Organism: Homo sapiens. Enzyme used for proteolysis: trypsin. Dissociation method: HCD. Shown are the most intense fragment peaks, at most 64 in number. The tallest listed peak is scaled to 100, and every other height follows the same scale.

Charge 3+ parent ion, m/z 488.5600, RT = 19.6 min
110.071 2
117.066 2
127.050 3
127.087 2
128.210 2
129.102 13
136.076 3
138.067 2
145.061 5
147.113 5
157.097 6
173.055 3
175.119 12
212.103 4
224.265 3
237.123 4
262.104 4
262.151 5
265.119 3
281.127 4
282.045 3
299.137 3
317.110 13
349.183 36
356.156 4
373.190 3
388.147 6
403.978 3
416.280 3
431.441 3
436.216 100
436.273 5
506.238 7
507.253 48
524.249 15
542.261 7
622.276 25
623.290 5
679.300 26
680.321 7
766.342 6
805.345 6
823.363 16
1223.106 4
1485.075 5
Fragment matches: int GS-CO (117.066), int GS-H2O (127.050), a2 (129.102), int GS (145.061), b2 (157.097), int GD (173.055), y1 (175.119), int GPG (212.103), int SSS (262.104), y2 (262.151), int PGGS (299.137), int GSGD (317.110), y3 (349.183), y4 (436.216), y5 (507.253), b7-H2O (524.249), b7 (542.261), y6 (622.276), y7 (679.300), y8 (766.342), y9-H2O (805.345), y9 (823.363)
Top candidate: VGPGGSSVGSGDASSSR, probability 0.99
Formula: C56H94N20O26
Monoisotopic mass: 1462.6648 Da
Precursor error: -4.5 ppm
Observed mass: 1462.658 Da
Order not fixed by the main ion series: V1-G2, P3-S7